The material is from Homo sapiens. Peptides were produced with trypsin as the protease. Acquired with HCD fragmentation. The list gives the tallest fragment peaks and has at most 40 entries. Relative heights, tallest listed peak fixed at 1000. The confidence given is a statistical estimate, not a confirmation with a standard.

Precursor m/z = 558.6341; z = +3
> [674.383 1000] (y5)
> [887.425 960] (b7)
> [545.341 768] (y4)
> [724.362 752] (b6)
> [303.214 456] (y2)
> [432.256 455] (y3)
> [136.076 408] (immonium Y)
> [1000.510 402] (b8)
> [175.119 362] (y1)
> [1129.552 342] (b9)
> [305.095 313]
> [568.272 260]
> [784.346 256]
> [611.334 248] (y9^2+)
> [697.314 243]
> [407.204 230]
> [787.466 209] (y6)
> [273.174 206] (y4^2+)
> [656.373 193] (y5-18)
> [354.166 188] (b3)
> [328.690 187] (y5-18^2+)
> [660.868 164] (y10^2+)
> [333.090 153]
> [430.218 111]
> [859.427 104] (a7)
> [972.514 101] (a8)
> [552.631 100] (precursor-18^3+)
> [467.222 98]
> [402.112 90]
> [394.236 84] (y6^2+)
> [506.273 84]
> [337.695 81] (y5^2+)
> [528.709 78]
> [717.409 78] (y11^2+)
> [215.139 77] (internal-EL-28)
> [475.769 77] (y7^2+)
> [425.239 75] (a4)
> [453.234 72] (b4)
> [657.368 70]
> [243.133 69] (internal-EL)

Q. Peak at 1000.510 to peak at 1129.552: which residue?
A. The residue matching the gap of 129.042 is glutamate (E), residue mass 129.043.

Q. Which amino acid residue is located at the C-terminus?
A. Arginine, R.

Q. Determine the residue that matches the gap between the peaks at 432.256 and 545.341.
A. The residue mass of leucine or isoleucine (L/I) is 113.084, which matches the gap of 113.085.

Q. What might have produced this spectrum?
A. (pyro)-QELVRDYLELEKR
How sure: 0.99
Next best: none close